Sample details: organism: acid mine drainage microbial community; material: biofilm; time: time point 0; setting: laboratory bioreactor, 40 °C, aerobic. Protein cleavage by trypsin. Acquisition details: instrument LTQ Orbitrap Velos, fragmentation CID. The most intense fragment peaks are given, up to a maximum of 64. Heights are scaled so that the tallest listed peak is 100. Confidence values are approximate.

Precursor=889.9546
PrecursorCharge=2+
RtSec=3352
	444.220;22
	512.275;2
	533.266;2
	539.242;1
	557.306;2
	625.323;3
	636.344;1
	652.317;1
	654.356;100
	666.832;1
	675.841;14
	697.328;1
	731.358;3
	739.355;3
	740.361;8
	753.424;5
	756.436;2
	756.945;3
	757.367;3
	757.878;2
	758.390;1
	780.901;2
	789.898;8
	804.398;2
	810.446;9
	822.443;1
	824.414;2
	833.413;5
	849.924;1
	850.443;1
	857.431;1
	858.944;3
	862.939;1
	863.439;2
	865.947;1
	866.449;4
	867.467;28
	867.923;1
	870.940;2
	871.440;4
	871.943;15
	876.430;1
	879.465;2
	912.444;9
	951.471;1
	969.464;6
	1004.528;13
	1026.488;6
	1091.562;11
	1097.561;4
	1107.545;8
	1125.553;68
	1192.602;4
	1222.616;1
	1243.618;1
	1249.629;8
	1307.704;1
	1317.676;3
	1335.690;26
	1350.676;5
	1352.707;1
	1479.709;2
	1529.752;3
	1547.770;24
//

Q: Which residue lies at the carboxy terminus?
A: R, arginine.

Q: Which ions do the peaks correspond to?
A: 444.220 [y4+], 557.306 [y5+ +L], 654.356 [y6+ +P], 753.424 [y7+ +V], 810.446 [y8+ +G], 867.467 [y9+ +G], 1004.528 [y10+ +H], 1091.562 [y11+ +S], 1192.602 [y12+ +T], 1249.629 [y13+ +G], 625.323 [y13++], 1350.676 [y14+ +T], 675.841 [y14++], 1479.709 [y15+ +Q[+0.9840]], 740.361 [y15++], 789.898 [y16++ +V], 833.413 [y17++ +S], 912.444 [b9+], 969.464 [b10+ +G], 1026.488 [b11+ +G], 1125.553 [b12+ +V], 1222.616 [b13+ +P], 1335.690 [b14+ +L], 1547.770 [b16+ +PD], 636.344 [y6-H2O+], 850.443 [y9-NH3+], 666.832 [y14-H2O++], 731.358 [y15-H2O++], 824.414 [y17-H2O++], 512.275 [b5-H2O+], 757.367 [b8-H2O+], 1107.545 [b12-H2O+], 1317.676 [b14-H2O+], 1529.752 [b16-H2O+], 1097.561 [a12+], 1307.704 [a14+]

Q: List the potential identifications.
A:
1. ISVQ[+0.9840]TGTSHGGVPLPDGR (confidence 99%)

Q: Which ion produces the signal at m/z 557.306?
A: The ion at m/z 557.306 is y5+, corresponding to the last 5 residues (LPDGR), charge 1+.

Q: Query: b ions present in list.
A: b9, b10, b11, b12, b13, b14 and b16.